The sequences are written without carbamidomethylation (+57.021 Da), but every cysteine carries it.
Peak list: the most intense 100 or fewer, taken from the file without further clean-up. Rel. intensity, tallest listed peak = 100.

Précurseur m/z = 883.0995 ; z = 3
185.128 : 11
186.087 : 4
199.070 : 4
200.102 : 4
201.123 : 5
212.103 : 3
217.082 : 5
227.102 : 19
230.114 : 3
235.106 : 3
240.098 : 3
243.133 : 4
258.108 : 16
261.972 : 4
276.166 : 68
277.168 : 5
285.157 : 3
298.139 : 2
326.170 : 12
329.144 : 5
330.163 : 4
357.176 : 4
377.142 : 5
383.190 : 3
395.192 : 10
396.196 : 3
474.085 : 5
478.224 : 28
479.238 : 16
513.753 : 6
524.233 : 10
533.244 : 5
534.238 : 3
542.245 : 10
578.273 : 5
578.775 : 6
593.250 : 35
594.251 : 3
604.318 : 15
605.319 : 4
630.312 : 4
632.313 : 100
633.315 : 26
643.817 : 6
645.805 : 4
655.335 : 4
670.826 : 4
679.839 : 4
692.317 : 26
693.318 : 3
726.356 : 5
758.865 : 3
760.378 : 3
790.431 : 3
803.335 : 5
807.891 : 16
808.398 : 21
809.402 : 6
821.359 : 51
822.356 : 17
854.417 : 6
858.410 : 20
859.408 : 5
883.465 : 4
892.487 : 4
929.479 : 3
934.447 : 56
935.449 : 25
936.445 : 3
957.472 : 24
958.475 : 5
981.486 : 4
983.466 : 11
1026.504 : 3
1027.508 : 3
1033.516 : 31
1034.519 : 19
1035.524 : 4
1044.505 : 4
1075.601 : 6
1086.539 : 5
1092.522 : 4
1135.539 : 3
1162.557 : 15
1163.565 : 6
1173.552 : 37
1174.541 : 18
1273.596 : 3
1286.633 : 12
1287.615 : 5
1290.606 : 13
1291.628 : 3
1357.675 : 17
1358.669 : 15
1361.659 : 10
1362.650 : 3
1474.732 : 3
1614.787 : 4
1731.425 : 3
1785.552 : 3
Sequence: RDNFVPEVSELAQEVIEVDSDTR - confident
Elemental formula: C112H179N31O43
Calculated monoisotopic mass: 2646.2773 Da
Mass error: -0.2 ppm
Matched intensity: 84%
Stretches of unproven order: R1-F4, P6-E7, S20-D21, T22-R23
Explained peaks:
276.166,y2 +TR
478.224,y4 +SD
593.250,y5 +D
692.317,y6 +V
821.359,y7 +E
934.447,y8 +I
1033.516,y9 +V
1162.557,y10 +E
1290.606,y11 +Q
645.805,y11²⁺
1361.659,y12 +A
1474.732,y13 +L
533.244,b4
632.313,b5 +V
858.410,b7 +PE
957.472,b8 +V
479.238,b8²⁺
1044.505,b9 +S
1173.552,b10 +E
1286.633,b11 +L
643.817,b11²⁺
1357.675,b12 +A
1614.787,b14 +QE
807.891,b14²⁺
1273.596,y11-NH3
1026.504,b9-H2O
513.753,b9-H2O²⁺
578.273,b10-H2O²⁺
578.775,b10-NH3²⁺
670.826,b12-NH3²⁺
604.318,a5
929.479,a8
185.128,int LA
199.070,int SE-H2O
200.102,int AQ
217.082,int SE
227.102,int PE
230.114,int QE-CO
240.098,int QE-H2O
243.133,int EL
258.108,int QE
326.170,int VPE
329.144,int AQE
330.163,int SEL
357.176,int QEV
377.142,int DNF
542.245,int PEVSE
277.168,y2 M+1
594.251,y5 M+1
605.319,a5 M+1
633.315,b5 M+1
693.318,y6 M+1
808.398,b14²⁺ M+1
822.356,y7 M+1
859.408,b7 M+1
935.449,y8 M+1
936.445,y8 M+2
958.475,b8 M+1
1027.508,b9-H2O M+1
1034.519,y9 M+1
1035.524,y9 M+2
1163.565,y10 M+1
1358.669,b12 M+1

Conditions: The sample material stems from Trichoplax sp. H2. Experimental condition: material: whole animals. The peptides come from proteins digested with trypsin. Instrument: Q Exactive; fragmentation: HCD.